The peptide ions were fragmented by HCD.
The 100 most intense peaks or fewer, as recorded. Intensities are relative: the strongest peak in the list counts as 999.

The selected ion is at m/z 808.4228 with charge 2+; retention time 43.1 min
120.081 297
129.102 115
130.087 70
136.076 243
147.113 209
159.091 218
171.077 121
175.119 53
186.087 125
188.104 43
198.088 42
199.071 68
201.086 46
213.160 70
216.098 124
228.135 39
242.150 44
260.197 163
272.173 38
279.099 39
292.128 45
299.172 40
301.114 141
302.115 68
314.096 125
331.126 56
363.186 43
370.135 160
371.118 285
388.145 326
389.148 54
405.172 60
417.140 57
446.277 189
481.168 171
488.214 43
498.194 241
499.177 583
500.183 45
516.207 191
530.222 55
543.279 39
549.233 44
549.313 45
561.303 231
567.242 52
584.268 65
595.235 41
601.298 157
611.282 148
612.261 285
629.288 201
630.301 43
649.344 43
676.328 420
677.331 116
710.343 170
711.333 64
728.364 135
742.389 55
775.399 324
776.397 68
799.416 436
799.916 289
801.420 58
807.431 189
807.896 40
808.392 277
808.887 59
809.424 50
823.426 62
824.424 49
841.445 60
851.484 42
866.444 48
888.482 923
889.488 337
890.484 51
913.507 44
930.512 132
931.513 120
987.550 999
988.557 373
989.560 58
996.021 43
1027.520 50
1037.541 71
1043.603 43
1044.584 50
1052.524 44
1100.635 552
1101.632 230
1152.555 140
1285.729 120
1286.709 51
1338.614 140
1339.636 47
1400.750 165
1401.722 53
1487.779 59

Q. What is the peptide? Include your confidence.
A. QSDGQIVLVDDWIK
Estimated confidence: secure

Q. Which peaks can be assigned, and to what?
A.
m/z 129.102: y1-H2O+
m/z 130.087: y1-NH3+
m/z 147.113: y1+
m/z 159.091: imm. W
m/z 186.087: GQ internal
m/z 188.104: a2+
m/z 198.088: b2-H2O+
m/z 199.071: b2-NH3+
m/z 213.160: IV internal
m/z 216.098: b2+
m/z 242.150: QI internal
m/z 260.197: y2+
m/z 299.172: GQI internal
m/z 301.114: DGQ internal
m/z 302.115: DW internal
m/z 314.096: b3-NH3+
m/z 331.126: b3+
m/z 370.135: b4-H2O+
m/z 371.118: b4-NH3+
m/z 388.145: b4+
m/z 389.148: b4+ iso1
m/z 417.140: DDW internal
m/z 446.277: y3+
m/z 488.214: a5+
m/z 498.194: b5-H2O+
m/z 499.177: b5-NH3+
m/z 500.183: b5-NH3+ iso1
m/z 516.207: b5+
m/z 530.222: DDWI internal
m/z 561.303: y4+
m/z 601.298: a6+
m/z 611.282: b6-H2O+
m/z 612.261: b6-NH3+
m/z 629.288: b6+
m/z 676.328: y5+
m/z 677.331: y5+ iso1
m/z 710.343: b7-H2O+
m/z 711.333: b7-NH3+
m/z 728.364: b7+
m/z 775.399: y6+
m/z 776.397: y6+ iso1
m/z 799.416: parent-H2O++
m/z 799.916: parent-H2O++ iso1
m/z 823.426: b8-H2O+
m/z 824.424: b8-H2O+ iso1
m/z 841.445: b8+
m/z 888.482: y7+
m/z 889.488: y7+ iso1
m/z 890.484: y7+ iso2
m/z 987.550: y8+
m/z 988.557: y8+ iso1
m/z 989.560: y8+ iso2
m/z 1100.635: y9+
m/z 1101.632: y9+ iso1
m/z 1152.555: b11-H2O+
m/z 1285.729: y11+
m/z 1400.750: y12+
m/z 1487.779: y13+